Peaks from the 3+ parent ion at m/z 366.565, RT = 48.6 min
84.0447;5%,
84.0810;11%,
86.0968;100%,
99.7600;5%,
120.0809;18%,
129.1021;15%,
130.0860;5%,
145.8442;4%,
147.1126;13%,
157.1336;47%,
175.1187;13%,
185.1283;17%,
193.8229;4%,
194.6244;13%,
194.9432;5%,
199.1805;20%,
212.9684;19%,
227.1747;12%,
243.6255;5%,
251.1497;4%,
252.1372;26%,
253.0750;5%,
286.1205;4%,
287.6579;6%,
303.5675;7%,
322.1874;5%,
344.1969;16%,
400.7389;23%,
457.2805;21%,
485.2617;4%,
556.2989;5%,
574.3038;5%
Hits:
#1 ALLILAN[Deamidated]GRR [98%]
Calculated mass: 1096.6717 Da | Share of listed intensity explained: 70% | Bond coverage: 7 of 9
Annotation:
y1+ +R 175.1187
y3++ +GR 194.6244
y4++ +N[Deamidated] 252.1372
y5+ +A 574.3038
y5++ 287.6579
y6++ +L 344.1969
y7++ +I 400.7389
y8++ +L 457.2805
b2+ +AL 185.1283
y4-NH3++ 243.6255
a2+ 157.1336
LL-CO internal 199.1805
LL internal 227.1747
immonium L/I 86.0968

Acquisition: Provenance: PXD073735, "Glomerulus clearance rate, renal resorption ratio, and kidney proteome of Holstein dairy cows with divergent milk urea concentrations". Origin (species): Bos taurus. Sample details: strain: German Holstein; material: kidney cortex and medulla; medium: total mixed ration, 15% crude protein. Digestion: trypsin. Spectrometer: Q Exactive HF.